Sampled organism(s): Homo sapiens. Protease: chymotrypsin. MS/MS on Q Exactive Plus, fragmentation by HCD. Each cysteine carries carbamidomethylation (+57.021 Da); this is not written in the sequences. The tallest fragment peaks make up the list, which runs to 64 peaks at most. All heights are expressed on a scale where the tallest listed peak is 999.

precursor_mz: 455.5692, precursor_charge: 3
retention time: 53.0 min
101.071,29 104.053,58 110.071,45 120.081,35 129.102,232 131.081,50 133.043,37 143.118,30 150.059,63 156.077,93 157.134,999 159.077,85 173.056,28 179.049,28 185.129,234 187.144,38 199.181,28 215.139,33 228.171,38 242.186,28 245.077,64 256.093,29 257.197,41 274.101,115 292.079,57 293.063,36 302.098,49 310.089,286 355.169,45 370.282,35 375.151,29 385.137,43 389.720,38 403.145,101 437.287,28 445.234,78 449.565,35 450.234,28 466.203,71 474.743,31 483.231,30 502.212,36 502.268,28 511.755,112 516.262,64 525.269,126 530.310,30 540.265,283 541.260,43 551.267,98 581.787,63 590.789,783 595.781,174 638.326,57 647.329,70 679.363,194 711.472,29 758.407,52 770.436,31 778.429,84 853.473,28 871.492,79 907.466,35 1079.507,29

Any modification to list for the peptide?
No, there is none to report.

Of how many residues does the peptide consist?
Peptide length = 12 residues.

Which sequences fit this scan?
ALTGDEVKKICM (very high)

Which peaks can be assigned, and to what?
157.134 (a2), 590.789 (y10++), 310.089 (y2), 540.265 (y9++), 185.129 (b2), 679.363 (y5), 511.755 (y8++), 403.145 (int TGDE), 551.267 (y4), 159.077 (int TG), 778.429 (y6), 445.234 (y7-H2O++), 647.329 (y11++), 245.077 (int DE), 150.059 (y1), 581.787 (y10-H2O++), 104.053 (M immonium), 292.079 (y2-H2O), 638.326 (y11-H2O++), 131.081 (int TG-CO), 302.098 (int GDE), 257.197 (int KK), 389.720 (y6++), 187.144 (int LT-CO), 228.171 (int VK), 133.043 (C(cam) immonium), 449.565 (precursor-H2O+++), 370.282 (int KKI), 907.466 (y7), 215.139 (int LT), 530.310 (int KKIC), 242.186 (int KI), 173.056 (int GD)

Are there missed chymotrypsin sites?
Cleavage did not occur after L2; the total is 1.